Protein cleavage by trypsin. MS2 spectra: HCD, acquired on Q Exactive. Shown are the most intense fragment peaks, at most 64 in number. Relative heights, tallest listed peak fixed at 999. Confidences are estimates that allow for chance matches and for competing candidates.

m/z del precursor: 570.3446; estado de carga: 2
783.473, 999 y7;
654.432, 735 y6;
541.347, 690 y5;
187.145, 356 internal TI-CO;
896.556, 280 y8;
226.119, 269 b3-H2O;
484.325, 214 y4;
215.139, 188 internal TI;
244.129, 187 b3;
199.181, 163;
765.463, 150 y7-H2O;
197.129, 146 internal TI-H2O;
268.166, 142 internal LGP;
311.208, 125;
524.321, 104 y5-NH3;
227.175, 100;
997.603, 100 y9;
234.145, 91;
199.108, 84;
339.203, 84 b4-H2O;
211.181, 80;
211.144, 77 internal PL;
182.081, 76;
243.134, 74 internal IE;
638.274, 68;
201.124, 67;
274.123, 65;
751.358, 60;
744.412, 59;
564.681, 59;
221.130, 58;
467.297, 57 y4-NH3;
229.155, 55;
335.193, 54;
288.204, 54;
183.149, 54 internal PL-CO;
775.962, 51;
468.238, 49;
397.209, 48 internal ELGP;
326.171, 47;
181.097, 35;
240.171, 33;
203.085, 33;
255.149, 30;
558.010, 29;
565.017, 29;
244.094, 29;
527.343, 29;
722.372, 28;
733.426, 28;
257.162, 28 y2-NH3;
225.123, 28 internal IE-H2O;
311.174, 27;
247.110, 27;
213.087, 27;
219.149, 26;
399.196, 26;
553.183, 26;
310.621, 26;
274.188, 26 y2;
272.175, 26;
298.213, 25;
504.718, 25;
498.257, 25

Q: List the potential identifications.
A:
- AATIELGPLVR: 99%

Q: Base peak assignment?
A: The peak at m/z 783.473 is the ion y7, which here means the last 7 residues (ELGPLVR), charge 1+.

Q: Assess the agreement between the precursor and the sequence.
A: The calculated m/z comes out at 570.3428, for an error of +3.2 ppm.